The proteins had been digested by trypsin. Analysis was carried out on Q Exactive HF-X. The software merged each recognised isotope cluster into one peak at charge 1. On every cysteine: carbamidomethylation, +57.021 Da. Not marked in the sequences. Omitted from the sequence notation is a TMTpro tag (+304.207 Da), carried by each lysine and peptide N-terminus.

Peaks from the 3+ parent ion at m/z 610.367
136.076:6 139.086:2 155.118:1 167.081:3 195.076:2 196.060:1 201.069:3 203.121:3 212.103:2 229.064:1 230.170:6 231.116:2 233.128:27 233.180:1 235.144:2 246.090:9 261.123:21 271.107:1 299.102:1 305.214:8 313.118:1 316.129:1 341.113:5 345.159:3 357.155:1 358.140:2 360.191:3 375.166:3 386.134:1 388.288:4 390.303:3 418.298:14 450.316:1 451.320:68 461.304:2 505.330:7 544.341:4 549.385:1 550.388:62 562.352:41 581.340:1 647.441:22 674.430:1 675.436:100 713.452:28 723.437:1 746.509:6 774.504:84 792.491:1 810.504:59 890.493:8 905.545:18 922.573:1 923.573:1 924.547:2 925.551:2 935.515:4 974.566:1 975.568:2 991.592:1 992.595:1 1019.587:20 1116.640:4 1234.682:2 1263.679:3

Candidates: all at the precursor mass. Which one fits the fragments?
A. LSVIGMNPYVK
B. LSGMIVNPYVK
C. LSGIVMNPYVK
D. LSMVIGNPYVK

Answer: C, LSGIVMNPYVK. b and y ions matched to peaks: 11 for A, 11 for B, 13 for C and 10 for D.

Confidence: 99%
Fragment ions: 136.076: imm(Y) | 203.121: internal-VM-CO | 212.103: internal-NP | 231.116: internal-VM | 233.128: internal-PY-CO | 246.090: internal-MN | 261.123: internal-PY | 305.214: tag ion | 345.159: internal-VMN | 360.191: internal-PYV | 375.166: internal-NPY | 390.303: a1 | 418.298: b1 | 451.320: y1 | 505.330: b2 | 544.341: b3-H2O | 550.388: y2 | 562.352: b3 | 647.441: a4 | 675.436: b4 | 713.452: y3 | 746.509: a5 | 774.504: b5 | 792.491: y4-H2O | 810.504: y4 | 905.545: b6 | 924.547: y5 | 925.551: y5 isotope | 991.592: a7 | 1019.587: b7 | 1116.640: b8